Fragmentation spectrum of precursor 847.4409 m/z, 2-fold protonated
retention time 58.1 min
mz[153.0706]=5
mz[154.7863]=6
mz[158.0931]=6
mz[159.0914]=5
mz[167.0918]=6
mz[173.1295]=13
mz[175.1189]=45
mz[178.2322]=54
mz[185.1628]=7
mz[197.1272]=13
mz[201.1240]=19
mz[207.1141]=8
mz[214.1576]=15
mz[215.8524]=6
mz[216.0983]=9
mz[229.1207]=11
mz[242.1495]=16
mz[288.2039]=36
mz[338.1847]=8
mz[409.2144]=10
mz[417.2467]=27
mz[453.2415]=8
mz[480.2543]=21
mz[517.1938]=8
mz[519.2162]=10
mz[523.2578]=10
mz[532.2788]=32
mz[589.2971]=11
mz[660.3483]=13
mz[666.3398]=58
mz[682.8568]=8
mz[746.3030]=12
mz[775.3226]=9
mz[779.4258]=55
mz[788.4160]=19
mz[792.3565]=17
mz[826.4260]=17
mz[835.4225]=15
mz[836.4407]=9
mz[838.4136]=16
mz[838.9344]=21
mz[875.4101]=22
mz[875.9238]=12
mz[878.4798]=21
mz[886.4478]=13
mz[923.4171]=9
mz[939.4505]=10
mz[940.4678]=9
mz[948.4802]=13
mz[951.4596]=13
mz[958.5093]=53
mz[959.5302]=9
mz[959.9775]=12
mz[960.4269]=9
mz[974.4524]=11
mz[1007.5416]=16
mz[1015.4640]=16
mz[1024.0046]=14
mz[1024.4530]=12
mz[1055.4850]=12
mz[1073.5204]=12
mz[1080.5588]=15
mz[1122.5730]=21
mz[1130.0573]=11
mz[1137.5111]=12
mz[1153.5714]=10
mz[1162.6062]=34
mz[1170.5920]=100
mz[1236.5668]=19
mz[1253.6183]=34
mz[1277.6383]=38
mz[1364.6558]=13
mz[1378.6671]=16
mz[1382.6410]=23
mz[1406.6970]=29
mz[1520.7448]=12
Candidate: no reliable match
Precursor neutral mass: 1692.867 Da

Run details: Organism: Pyropia haitanensis. Experimental condition: material: thalli; treatment: desiccation to 5% relative water content. Protein digestion was performed with trypsin. Acquisition: HCD on Orbitrap Fusion Lumos.